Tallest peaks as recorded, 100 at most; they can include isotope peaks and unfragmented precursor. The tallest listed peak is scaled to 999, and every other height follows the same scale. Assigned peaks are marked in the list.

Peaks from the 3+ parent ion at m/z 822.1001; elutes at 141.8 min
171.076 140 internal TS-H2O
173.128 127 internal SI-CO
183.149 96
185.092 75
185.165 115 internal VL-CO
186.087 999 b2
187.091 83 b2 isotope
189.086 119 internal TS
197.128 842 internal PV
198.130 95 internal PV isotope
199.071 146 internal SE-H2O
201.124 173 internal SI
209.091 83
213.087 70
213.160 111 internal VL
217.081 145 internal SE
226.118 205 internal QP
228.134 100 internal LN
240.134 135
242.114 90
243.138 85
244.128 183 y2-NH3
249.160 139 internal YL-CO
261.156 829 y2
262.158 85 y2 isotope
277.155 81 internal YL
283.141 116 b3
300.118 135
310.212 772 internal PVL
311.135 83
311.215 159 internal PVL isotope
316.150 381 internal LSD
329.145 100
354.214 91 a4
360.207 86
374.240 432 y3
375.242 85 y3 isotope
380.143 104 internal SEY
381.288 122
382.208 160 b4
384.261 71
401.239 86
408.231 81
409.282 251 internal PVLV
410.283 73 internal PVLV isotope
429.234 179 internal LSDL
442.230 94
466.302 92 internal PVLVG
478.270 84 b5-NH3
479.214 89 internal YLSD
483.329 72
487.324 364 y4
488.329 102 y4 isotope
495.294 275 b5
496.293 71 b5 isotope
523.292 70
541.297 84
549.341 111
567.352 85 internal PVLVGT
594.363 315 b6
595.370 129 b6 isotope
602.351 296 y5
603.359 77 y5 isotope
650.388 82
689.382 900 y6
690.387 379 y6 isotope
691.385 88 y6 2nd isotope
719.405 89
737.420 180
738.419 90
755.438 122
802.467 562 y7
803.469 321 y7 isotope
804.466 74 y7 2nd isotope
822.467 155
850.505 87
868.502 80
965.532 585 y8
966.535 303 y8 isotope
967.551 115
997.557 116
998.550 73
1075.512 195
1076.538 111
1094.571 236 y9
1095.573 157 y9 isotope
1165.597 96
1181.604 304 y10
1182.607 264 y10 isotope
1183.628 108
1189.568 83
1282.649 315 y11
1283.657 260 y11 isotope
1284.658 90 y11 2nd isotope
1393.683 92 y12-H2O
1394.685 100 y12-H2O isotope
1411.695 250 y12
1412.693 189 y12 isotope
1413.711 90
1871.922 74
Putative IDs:
#1 GQPVLVGTTSIETSEYLSDLLNK (near certain, 99%)
Modified residues: none; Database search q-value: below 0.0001; Source protein: Protein translocase subunit SecA (secA, Q1LIN6); Residues: 452-474; Protein's organism: Cupriavidus metallidurans; Observed mass: 2463.278 Da

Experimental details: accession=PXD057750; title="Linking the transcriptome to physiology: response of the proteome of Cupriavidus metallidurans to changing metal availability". The sample is from Cupriavidus metallidurans CH34. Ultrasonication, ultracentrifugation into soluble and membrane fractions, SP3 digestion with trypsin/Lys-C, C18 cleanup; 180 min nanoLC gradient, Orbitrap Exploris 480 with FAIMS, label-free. Conditions of this sample: medium: Tris-buffered mineral salt medium with sodium gluconate. Cleaved with trypsin. Mass spectrometer: Orbitrap Exploris 480. Fragmentation method: HCD.